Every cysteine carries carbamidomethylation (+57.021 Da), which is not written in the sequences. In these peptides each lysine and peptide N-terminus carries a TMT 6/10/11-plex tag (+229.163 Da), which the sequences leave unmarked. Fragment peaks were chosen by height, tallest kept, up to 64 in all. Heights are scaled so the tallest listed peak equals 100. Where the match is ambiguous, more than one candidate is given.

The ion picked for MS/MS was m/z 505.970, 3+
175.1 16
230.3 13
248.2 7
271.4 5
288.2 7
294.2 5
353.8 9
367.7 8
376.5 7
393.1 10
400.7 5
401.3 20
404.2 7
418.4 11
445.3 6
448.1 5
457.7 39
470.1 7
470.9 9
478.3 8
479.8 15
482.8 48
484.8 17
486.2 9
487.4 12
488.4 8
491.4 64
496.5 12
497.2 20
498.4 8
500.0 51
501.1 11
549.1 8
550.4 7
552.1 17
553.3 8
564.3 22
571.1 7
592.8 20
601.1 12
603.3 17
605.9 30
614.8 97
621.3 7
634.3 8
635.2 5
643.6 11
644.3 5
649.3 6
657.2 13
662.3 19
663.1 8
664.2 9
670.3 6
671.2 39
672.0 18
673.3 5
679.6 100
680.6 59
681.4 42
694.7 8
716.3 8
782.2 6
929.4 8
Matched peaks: 175.1 y1+ +R | 288.2 y2+ +L | 552.1 y4+ +YT | 929.4 y7+ +FTE | 294.2 b1++ +K | 418.4 b3++ +FT | 482.8 b4++ +E | 564.3 b5++ +Y | 614.8 b6++ +T | 671.2 b7++ +L | 605.9 b6-H2O++ | 500.0 precursor-H2O+++ | 553.3 y4+ isotope
Peptide candidates:
#1 KFTEYTLR [very strong]
Mods: only the fixed ones
Monoisotopic mass: 1514.8863 Da
Explained intensity: 32%
Bonds covered: 6 of 7
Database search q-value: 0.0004
Measured neutral mass: 1514.888 Da
Order not fixed by the main ion series: F2-T3

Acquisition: Sample source (organism): Mus musculus. Proteins were proteolysed with trypsin. Fragmentation by CID. Fragments were measured at unit resolution, so match them within 0.5 m/z.